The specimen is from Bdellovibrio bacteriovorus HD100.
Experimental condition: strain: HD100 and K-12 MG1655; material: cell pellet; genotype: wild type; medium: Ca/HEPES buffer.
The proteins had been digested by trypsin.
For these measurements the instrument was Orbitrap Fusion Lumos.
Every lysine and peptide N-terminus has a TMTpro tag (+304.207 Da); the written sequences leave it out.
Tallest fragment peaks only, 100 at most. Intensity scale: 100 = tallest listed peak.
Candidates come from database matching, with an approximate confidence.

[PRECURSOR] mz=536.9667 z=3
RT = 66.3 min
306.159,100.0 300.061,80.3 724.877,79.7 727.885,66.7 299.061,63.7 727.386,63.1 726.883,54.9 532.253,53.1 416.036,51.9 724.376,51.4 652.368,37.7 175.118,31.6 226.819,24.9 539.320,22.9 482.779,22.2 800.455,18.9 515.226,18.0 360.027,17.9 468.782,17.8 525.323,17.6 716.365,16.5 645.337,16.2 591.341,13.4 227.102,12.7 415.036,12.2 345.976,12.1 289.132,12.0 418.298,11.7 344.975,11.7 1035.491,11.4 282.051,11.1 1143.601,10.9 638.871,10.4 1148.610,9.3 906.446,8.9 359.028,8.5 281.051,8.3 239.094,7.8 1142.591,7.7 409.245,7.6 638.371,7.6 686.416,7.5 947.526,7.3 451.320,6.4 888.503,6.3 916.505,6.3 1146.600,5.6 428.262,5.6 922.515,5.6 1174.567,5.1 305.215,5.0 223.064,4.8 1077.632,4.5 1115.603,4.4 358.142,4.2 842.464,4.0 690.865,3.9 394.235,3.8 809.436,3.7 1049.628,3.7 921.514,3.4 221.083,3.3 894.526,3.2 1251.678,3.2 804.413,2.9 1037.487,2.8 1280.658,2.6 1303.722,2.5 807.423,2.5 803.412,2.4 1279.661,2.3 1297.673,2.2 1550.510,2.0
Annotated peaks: 175.118 [y(1)], 289.132 [y(2)-NH3], 305.215 [intact tag], 306.159 [y(2)], 358.142 [internal PEM], 409.245 [b(4) 2+], 418.298 [b(1)], 482.779 [b(5) 2+], 515.226 [y(4)-NH3], 532.253 [y(4)], 539.320 [b(6) 2+], 645.337 [y(5)], 652.368 [b(8) 2+], 686.416 [b(3)-NH3], 800.455 [b(4)-NH3], 906.446 [y(7)], 947.526 [b(5)-NH3], 1035.491 [y(8)], 1077.632 [b(6)], 1174.567 [y(9)-NH3], 1303.722 [b(8)]
Leading candidate: LRENFLPEMR (confidence 99%)
PTMs: only the fixed ones | Chemical formula: C65[13C]7H118N18[15N]2O19S | Mass error: +0.3 ppm | Bonds covered: 8 of 9